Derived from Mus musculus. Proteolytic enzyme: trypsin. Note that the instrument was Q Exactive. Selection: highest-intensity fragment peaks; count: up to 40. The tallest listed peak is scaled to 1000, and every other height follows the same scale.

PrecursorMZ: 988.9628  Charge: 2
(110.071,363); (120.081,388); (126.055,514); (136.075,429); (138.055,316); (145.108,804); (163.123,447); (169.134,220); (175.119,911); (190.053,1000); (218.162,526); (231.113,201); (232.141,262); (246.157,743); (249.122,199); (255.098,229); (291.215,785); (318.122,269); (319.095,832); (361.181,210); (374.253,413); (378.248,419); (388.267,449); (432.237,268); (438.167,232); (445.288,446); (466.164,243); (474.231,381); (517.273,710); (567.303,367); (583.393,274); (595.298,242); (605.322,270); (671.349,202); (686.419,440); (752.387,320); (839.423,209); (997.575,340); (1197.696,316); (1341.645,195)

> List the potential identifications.
[+42.0106]-M[+15.9949]EFLGTTQTASFC[+57.0215]GPK[+144.1021]
Confidence: 99%

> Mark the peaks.
190.05 -> b1, 319.10 -> b2, 145.11 -> intact tag, 291.22 -> y1, 388.27 -> y2, 445.29 -> y3, 120.08 -> immonium F, 752.39 -> y5, 605.32 -> y4, 466.16 -> b3, 438.17 -> a3, 255.10 -> b2-CH4SO, 839.42 -> y6, 1341.65 -> y11

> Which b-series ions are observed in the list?
b1, b2 and b3.

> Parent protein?
Tektin-5 (Tekt5, G5E8A8), residues 1 to 16.